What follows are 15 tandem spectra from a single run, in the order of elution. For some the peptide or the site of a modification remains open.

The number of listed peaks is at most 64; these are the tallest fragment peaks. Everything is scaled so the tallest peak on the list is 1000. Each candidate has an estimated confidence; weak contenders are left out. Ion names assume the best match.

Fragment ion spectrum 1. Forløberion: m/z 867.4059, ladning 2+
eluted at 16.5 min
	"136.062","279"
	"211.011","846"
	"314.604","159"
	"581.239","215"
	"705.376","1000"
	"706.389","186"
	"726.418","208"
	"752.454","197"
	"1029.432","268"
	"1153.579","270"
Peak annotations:
ion	m/z
y6+	705.376
y10+	1153.579
b5+	581.239
b9+	1029.432
Match: ADEHQGEYVPPHAQR (low, 60%)

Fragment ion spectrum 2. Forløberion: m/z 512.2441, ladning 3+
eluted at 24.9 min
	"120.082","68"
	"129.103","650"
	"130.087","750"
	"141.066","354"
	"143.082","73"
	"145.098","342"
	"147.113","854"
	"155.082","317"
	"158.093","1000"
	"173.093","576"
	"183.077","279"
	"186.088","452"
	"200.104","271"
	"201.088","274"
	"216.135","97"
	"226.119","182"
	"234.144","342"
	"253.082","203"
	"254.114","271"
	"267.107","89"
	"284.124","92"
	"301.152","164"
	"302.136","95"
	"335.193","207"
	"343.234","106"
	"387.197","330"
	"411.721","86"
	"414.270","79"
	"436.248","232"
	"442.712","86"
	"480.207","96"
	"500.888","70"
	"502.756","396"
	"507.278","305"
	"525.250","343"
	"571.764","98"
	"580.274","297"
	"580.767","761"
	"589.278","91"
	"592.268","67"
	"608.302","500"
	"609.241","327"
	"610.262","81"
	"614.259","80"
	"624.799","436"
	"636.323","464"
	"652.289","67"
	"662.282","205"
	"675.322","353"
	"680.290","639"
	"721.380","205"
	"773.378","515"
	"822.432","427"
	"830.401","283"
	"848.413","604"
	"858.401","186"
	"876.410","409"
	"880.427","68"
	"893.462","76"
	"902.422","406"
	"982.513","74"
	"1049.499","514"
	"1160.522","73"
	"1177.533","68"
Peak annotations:
ion	m/z
y1+	147.113
y2+	234.144
y3+	335.193
y4+	436.248
y5+	507.278
y6+	636.323
y7+	773.378
y7++	387.197
y8+	902.422
y9+	1049.499
y9++	525.250
y10+	1177.533
y10++	589.278
y11++	624.799
y12++	675.322
b2+	186.088
y1-H2O+	129.103
y1-NH3+	130.087
y2-H2O+	216.135
y8-H2O++	442.712
y10-NH3+	1160.522
y10-H2O++	580.274
y10-NH3++	580.767
a2+	158.093
internal-AT-CO	145.098
internal-AT-H2O	155.082
internal-AT	173.093
internal-EA-H2O	183.077
internal-AQ	200.104
internal-EA	201.088
internal-EH	267.107
internal-EAT-H2O	284.124
internal-TAQ	301.152
internal-EAT	302.136
immonium F	120.082
Match: NATAQFEHEATTSK (very high, 99%)

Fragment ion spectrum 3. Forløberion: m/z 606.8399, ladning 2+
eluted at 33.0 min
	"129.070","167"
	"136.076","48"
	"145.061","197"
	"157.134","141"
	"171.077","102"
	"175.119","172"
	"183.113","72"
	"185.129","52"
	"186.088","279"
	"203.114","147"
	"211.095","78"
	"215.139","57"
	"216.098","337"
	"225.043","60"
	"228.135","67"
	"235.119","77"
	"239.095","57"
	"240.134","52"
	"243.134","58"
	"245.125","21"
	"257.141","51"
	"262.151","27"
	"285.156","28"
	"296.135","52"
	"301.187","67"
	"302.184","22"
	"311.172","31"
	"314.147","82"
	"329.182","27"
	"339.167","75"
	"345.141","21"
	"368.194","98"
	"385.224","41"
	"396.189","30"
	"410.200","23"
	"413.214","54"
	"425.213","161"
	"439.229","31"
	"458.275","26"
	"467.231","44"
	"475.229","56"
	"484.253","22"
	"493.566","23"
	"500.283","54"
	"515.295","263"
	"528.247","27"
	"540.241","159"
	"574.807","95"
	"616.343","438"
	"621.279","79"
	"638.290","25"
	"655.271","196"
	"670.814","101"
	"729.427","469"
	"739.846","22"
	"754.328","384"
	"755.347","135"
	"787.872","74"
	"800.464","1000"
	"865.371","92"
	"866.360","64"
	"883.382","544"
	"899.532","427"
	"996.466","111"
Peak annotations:
ion	m/z
y1+	175.119
y2+	262.151
y4+	458.275
y5+	515.295
y6+	616.343
y7+	729.427
y8+	800.464
y9+	899.532
b3+	186.088
b4+	314.147
b5+	413.214
b6+	484.253
y2-NH3+	245.125
b4-H2O+	296.135
b5-NH3+	396.189
b6-NH3+	467.231
internal-AI-CO	157.134
internal-AI	185.129
internal-IT	215.139
internal-QV	228.135
internal-GQV	285.156
Match: GAGQVAITGPVSR (very high, 99%)
Likely co-fragmented peptide: SGAIEVDDYSR, charge 2, m/z 606.28; its peaks: b2+ 145.061, b3+ 216.098, b4+ 329.182, y3+ 425.213, y4+ 540.241, y5+ 655.271, y7+ 883.382, y8+ 996.466

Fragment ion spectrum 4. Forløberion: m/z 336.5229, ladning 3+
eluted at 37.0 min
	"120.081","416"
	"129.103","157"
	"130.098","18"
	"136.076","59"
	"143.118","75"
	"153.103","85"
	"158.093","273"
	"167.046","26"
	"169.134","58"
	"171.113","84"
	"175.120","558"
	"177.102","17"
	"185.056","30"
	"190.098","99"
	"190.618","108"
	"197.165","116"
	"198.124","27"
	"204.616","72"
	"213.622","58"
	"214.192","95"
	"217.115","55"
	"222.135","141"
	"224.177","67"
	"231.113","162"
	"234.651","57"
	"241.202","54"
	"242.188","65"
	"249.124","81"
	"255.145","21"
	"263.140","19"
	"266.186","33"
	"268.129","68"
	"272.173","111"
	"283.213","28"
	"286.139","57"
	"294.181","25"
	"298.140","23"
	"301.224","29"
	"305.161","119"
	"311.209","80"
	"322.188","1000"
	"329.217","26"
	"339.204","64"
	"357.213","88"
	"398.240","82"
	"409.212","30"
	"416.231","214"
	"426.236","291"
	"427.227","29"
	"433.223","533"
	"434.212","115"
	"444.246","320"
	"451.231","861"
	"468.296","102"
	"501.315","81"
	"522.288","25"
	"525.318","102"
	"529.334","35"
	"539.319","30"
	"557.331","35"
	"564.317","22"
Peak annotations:
ion	m/z
y1+	175.120
y2+	322.188
y3+	451.231
y4+	564.317
b2+	242.188
b3+	357.213
b4+	444.246
b5+	557.331
y1-NH3+	158.093
y2-NH3+	305.161
y3-H2O+	433.223
y3-H2O++	217.115
b2-H2O+	224.177
b3-H2O+	339.204
b4-H2O+	426.236
b4-H2O++	213.622
b5-H2O+	539.319
a2+	214.192
a3+	329.217
a5+	529.334
immonium F	120.081
Match: KLDSLEFR (very high, 99%)

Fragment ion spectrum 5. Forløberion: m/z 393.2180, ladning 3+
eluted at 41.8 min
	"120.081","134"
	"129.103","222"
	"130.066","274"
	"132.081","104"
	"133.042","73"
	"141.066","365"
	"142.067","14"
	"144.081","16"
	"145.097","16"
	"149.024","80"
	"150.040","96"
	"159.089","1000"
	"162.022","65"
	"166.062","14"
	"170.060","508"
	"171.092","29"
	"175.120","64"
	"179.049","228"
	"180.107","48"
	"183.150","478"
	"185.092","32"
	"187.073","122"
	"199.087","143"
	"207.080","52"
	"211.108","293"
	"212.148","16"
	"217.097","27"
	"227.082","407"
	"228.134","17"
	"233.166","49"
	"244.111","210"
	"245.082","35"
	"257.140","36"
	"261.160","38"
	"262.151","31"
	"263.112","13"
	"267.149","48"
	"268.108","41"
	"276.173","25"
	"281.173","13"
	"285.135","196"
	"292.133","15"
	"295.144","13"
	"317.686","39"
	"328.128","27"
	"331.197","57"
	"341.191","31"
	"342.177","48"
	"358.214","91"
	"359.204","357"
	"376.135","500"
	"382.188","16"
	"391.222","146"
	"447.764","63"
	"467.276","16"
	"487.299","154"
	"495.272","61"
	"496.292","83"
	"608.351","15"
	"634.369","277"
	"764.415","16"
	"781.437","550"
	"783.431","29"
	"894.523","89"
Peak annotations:
ion	m/z
y1+	175.120
y2+	262.151
y3+	359.204
y3++	180.107
y4+	487.299
y5+	634.369
y5++	317.686
y6+	781.437
y6++	391.222
y7+	894.523
y7++	447.764
y8++	496.292
y8+++	331.197
b2+	187.073
y3-H2O+	341.191
y3-NH3+	342.177
y6-NH3+	764.415
internal-PIF	358.214
immonium F	120.081
Match: ADPIFFKPSR (very high, 99%)

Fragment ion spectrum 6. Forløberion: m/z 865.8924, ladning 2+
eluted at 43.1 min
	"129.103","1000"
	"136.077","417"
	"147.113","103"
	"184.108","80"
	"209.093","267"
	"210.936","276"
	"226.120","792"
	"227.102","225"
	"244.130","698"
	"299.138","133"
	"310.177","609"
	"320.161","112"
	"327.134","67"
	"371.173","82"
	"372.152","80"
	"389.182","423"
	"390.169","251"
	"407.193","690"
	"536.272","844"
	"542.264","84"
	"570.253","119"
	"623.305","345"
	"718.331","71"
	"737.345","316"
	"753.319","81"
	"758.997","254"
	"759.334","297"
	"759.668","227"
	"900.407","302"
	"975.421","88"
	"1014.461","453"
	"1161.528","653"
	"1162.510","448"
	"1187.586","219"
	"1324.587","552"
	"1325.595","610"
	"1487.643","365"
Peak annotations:
ion	m/z
y1+	147.113
y2+	310.177
y4+	536.272
y5+	623.305
y6+	737.345
y7+	900.407
y8+	1014.461
y9+	1161.528
y10+	1324.587
y11+	1487.643
b2+	244.130
b3+	407.193
b4+	570.253
y1-H2O+	129.103
b2-H2O+	226.120
b2-NH3+	227.102
b3-H2O+	389.182
b3-NH3+	390.169
a4+	542.264
internal-NSP	299.138
internal-YY	327.134
immonium Y	136.077
y10+ 13C	1325.595
Match: DKYYFNYNSPEYK (very high, 99%)

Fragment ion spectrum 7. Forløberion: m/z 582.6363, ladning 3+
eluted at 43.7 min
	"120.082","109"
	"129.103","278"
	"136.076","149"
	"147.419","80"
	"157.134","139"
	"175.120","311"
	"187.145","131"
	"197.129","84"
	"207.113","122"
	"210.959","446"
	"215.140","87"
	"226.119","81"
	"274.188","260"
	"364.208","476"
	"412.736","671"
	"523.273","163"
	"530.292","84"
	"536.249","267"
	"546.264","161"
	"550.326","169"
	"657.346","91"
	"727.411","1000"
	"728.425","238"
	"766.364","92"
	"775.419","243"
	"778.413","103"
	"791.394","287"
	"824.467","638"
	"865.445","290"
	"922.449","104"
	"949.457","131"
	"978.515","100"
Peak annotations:
ion	m/z
y1+	175.120
y2+	274.188
y6+	727.411
y6++	364.208
y7+	824.467
y7++	412.736
b7+	791.394
b8+	922.449
internal-PQ	226.119
immonium Y	136.076
Match: YDKEIAAMPPQVEVR (high, 90%)

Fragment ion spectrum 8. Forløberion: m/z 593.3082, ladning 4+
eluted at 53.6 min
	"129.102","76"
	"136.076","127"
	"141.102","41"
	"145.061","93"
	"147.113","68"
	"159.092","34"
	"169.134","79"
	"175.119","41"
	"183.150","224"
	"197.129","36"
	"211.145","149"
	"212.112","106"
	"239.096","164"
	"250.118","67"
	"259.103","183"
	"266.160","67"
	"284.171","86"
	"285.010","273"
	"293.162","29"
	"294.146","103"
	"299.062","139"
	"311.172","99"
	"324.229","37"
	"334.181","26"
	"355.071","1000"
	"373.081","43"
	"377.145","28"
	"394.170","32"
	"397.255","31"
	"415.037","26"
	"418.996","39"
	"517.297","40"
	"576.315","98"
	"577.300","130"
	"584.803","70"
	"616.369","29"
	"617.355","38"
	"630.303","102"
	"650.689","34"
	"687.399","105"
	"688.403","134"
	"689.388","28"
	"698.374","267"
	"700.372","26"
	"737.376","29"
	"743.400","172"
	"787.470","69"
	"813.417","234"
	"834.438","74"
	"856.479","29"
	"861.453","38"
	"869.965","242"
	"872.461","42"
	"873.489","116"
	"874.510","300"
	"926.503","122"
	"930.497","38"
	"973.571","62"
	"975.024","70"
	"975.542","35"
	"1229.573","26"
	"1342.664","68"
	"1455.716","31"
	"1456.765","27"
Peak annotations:
ion	m/z
y1+	147.113
y2+	284.171
y3+	397.255
y8+	930.497
y12++	698.374
y14++	813.417
y15++	869.965
y16++	926.503
y17++	975.024
b2+	145.061
b3+	259.103
y1-H2O+	129.102
y2-H2O+	266.160
y15-NH3++	861.453
internal-PLL	324.229
immonium Y	136.076
Match: SGNYPLLTEPRPDYAGLELHK (very high, 99%)
Likely co-fragmented peptide: NPVSVAVALADK, charge 2, m/z 592.34; its peaks: b3+ 311.172, y5+ 517.297, y6+ 616.369, y7+ 687.399

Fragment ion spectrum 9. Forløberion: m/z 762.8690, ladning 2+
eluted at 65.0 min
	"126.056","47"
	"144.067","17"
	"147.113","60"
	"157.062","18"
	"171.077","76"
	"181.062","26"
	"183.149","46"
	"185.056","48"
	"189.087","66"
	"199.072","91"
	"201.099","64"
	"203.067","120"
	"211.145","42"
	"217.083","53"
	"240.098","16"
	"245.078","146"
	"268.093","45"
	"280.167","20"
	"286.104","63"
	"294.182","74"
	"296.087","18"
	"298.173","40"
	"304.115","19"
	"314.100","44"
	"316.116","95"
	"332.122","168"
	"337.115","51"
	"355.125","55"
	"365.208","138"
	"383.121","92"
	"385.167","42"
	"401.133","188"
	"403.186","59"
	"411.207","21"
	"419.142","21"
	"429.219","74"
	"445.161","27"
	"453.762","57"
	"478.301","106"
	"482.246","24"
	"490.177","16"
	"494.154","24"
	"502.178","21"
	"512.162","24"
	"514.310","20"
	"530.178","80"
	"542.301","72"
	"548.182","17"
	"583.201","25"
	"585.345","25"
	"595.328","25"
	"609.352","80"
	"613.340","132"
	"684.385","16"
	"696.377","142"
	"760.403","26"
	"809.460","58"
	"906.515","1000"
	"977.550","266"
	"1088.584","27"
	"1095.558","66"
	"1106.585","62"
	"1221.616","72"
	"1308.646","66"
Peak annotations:
ion	m/z
y1+	147.113
y2+	294.182
y4+	478.301
y5+	609.352
y6+	696.377
y7+	809.460
y8+	906.515
y8++	453.762
y9+	977.550
y10+	1106.585
y11+	1221.616
y12+	1308.646
b2+	217.083
b3+	304.115
b4+	419.142
b5+	548.182
y10-H2O+	1088.584
b2-H2O+	199.072
b3-H2O+	286.104
b4-H2O+	401.133
b5-H2O+	530.178
a2+	189.087
internal-PL-CO	183.149
internal-SD-H2O	185.056
internal-SD	203.067
internal-PL	211.145
internal-DE	245.078
internal-DEA	316.116
internal-PLSM	429.219
internal-PLSML	542.301
internal-PLSMLA	613.340
Match: ESSDEAPLSMLAFK (very high, 99%)

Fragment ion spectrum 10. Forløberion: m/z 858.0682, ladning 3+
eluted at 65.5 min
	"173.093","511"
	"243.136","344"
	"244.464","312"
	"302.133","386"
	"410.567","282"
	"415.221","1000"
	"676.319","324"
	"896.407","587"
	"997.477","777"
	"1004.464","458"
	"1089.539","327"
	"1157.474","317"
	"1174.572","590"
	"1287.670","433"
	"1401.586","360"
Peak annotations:
ion	m/z
y6+	676.319
y8+	896.407
y9+	997.477
y10+	1157.474
b2+	173.093
b3+	302.133
b4+	415.221
Match: TAELIPDTALFNEC(cam)TGYEGDTVR (high, 90%)

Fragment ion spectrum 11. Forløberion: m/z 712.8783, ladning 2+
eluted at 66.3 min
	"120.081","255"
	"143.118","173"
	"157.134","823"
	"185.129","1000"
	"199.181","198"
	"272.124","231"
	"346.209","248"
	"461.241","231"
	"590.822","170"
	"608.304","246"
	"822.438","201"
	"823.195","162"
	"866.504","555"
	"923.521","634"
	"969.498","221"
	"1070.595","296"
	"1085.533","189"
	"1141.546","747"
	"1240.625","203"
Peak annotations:
ion	m/z
y3+	346.209
y4+	461.241
y5+	608.304
y7+	822.438
y8+	969.498
y10+	1141.546
y11+	1240.625
b2+	185.129
a2+	157.134
internal-VGD	272.124
immonium F	120.081
Match: IAVGDFTLFDAQK (very high, 99%)

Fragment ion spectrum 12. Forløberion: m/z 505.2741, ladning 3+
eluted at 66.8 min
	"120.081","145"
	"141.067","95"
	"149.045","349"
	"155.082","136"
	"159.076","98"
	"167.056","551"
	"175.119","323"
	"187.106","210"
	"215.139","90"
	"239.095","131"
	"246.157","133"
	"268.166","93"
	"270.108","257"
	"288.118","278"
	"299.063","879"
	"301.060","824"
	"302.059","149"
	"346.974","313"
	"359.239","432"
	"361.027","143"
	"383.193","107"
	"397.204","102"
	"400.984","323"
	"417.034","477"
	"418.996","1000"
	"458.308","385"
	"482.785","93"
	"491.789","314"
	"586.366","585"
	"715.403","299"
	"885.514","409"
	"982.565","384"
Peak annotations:
ion	m/z
y1+	175.119
y2+	246.157
y3+	359.239
y4+	458.308
y5+	586.366
y6+	715.403
y8+	885.514
y9+	982.565
y9++	491.789
b3+	288.118
y9-H2O++	482.785
b3-H2O+	270.108
b4-H2O+	383.193
a2+	159.076
internal-PG	155.082
internal-TI	215.139
internal-PGL	268.166
Match: ADTIMPGLEQVLAR (very high, 99%)

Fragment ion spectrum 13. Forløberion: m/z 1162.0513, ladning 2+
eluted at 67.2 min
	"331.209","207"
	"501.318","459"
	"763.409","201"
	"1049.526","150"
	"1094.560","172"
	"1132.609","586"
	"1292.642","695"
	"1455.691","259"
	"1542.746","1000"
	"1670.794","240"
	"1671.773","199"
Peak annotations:
ion	m/z
y3+	331.209
y5+	501.318
y7+	763.409
y11+	1132.609
y12+	1292.642
y13+	1455.691
y14+	1542.746
y15+	1670.794
Match: MGISTYQSYC(cam)GAQIFDAVGVR (high, 90%)

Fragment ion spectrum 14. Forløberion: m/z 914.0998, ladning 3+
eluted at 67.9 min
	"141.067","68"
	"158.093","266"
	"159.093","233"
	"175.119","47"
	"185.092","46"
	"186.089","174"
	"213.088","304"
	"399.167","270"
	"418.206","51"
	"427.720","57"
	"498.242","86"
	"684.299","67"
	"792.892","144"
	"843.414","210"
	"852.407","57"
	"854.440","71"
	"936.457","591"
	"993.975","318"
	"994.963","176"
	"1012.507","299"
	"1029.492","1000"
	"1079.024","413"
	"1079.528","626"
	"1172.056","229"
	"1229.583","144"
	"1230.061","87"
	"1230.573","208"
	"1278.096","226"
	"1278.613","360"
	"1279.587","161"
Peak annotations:
ion	m/z
y1+	175.119
y4+	418.206
y8+	854.440
y8++	427.720
y10+	1012.507
y15++	792.892
y16++	843.414
y17++	936.457
y18++	993.975
y19++	1029.492
y20++	1079.024
y21++	1172.056
y22++	1229.583
y23++	1278.096
y23+++	852.407
b2+	186.089
y10-NH3++	498.242
a2+	158.093
internal-PD-CO	185.092
internal-PD	213.088
internal-PDW	399.167
internal-PDWVAD	684.299
immonium W	159.093
y20++ 13C	1079.528
Match: NAPDWVADWTGFRPDSAPPIEGGER (very high, 99%)

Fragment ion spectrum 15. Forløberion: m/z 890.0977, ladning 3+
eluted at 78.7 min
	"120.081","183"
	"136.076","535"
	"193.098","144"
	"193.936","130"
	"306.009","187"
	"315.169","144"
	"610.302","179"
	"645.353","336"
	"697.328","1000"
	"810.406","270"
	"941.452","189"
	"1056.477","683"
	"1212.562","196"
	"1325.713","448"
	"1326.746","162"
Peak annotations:
ion	m/z
y5+	610.302
y6+	697.328
y7+	810.406
y8+	941.452
y9+	1056.477
y11+	1212.562
internal-VGTG	315.169
immonium F	120.081
immonium Y	136.076
Match: AVGTGFYVTEVFGQGVDMISGQYSR (high, 90%)

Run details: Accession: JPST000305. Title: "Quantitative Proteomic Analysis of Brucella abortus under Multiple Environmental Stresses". Biological source: Brucella abortus. Conditions of this sample: strain: 104-M; material: cells. Cleavage enzyme: trypsin. Source instrument: Q Exactive.